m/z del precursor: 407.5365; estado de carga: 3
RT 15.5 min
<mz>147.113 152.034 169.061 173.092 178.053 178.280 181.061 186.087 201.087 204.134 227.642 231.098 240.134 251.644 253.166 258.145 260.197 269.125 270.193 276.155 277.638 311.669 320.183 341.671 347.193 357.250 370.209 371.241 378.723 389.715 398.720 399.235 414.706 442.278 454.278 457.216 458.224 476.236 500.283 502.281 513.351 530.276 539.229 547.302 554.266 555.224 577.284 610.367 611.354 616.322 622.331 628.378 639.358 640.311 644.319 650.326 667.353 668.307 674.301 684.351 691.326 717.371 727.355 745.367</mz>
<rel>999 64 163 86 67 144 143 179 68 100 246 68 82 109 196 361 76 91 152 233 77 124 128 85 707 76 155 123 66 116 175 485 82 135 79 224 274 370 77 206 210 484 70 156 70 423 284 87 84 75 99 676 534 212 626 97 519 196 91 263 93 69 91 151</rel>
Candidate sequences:
1. LREMNTEAEK [99%]
Mods: none | Formula: C49H85N15O19S | Matched intensity: 48% | Cleavages seen: 8 of 9 | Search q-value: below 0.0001 | Order not fixed by the main ion series: L1-R2
Fragment annotation: 147.113 y1+; 173.092 internal EA-CO; 201.087 internal EA; 231.098 internal TE; 253.166 b2-NH3+; 258.145 y2-H2O+; 270.193 b2+; 276.155 y2+; 347.193 y3+; 371.241 a3+; 399.235 b3+; 458.224 y4-H2O+; 476.236 y4+; 502.281 a4+; 530.276 b4+; 577.284 y5+; 616.322 a5+; 644.319 b5+; 674.301 y6-NH3+; 691.326 y6+; 717.371 a6+; 727.355 b6-H2O+; 745.367 b6+

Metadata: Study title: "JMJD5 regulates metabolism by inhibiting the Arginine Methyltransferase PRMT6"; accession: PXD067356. Species listed for the study: Homo sapiens and Mus musculus. The proteins underwent trypsin digestion. Fragmentation: HCD; instrument: Orbitrap Fusion Lumos.